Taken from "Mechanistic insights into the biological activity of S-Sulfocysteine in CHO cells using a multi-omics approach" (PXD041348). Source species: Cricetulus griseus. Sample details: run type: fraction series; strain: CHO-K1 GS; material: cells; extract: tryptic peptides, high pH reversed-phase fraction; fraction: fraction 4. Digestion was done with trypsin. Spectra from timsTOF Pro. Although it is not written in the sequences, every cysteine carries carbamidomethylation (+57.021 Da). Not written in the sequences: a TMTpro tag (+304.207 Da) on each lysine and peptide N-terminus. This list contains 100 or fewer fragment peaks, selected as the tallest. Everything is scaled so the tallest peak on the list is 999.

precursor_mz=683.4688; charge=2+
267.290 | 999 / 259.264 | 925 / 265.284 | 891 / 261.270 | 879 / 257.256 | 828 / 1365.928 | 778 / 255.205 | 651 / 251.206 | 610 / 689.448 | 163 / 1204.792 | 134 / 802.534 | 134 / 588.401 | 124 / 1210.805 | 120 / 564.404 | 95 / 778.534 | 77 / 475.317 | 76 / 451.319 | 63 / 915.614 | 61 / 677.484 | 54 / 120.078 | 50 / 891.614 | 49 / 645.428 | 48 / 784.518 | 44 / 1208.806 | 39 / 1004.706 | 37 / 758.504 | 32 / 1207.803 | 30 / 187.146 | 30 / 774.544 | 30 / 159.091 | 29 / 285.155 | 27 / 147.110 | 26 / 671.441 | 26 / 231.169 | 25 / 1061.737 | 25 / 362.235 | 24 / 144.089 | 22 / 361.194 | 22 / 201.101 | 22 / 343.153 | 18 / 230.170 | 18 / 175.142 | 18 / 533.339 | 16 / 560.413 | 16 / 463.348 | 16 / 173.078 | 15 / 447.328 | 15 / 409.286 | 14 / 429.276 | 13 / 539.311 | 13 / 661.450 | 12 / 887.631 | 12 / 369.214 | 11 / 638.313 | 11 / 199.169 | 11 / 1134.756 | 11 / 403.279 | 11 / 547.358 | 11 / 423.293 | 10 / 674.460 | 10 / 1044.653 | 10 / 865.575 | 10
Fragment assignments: b1 (362.235), a2 (447.328), y1 (451.319), b2 (475.317), a3 (560.413), y2 (564.404), b3 (588.401), a4 (661.450), b4-H2O (671.441), p-H2O²⁺ (674.460), y3 (677.484), b4 (689.448), y4 (778.534), b5-H2O (784.518), b5 (802.534), y5 (891.614), b6 (915.614), y6 (1004.706), p (1365.928)
Interpretation: GLLTILK
Estimated probability: 55%
Other possibilities: GLLTLLK, 30%
Mass alone cannot separate the I and L versions.